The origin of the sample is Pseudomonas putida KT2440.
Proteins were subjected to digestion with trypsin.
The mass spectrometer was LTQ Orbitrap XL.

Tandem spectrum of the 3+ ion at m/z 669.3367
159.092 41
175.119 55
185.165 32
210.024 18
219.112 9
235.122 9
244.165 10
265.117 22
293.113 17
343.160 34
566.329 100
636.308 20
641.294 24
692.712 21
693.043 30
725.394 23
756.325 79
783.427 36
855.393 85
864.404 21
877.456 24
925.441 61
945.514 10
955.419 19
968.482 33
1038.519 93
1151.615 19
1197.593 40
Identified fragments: 175.119 [y(1)] | 641.294 [y(5)] | 756.325 [y(6)] | 855.393 [y(7)] | 968.482 [y(8)] | 925.441 [b(7)] | 1038.519 [b(8)] | 1151.615 [b(9)]
Sequence: FLERYDTIIVDEAHER, good, 90%
Modifications: none | Molecular formula: C89H136N24O29 | Theoretical neutral mass: 2004.9905 Da | Error: -1.1 ppm | Cleavages seen: 6 of 15 | Stretches of unproven order: F1-T7, E12-E15